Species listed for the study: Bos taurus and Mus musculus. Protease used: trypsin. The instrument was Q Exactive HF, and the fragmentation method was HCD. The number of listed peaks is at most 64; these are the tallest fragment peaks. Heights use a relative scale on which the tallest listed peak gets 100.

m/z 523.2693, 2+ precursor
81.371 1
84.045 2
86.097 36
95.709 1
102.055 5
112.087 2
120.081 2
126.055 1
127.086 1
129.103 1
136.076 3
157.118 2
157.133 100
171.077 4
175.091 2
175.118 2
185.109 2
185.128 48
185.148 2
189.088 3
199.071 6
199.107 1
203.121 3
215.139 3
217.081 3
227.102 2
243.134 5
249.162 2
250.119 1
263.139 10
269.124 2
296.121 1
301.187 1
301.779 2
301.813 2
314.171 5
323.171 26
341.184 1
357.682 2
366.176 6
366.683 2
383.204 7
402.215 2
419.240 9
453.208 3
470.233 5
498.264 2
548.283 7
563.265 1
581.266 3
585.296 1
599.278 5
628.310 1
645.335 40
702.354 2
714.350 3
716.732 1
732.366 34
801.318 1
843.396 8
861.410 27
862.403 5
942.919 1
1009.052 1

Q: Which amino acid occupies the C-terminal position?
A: The residue is phenylalanine (F).

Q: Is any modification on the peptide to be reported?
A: No, nothing to report.

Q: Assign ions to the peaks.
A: y2 +PF (263.139); y3 +R (419.240); y4 +E (548.283); y5 +P (645.335); y5²⁺ (323.171); y6 +S (732.366); y7 +E (861.410); b2 +AL (185.128); b3 +E (314.171); y3-NH3 (402.215); y5-NH3 (628.310); y6-H2O²⁺ (357.682); y7-H2O (843.396); a2 (157.133); internal-ES-CO (189.088); internal-ES-H2O (199.071); internal-PE-CO (199.107); internal-LE-CO (215.139); internal-ES (217.081); internal-PE (227.102); internal-LE (243.134); internal-PER (383.204); internal-SPER (470.233); imm E-H2O (84.045); imm L/I (86.097); imm E (102.055); imm R-NH3 (112.087); imm F (120.081)

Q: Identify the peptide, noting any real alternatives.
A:
1) ALESPERPF, 0.99

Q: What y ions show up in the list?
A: y2, y3, y4, y5, y6 and y7.

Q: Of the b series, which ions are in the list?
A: b2 and b3.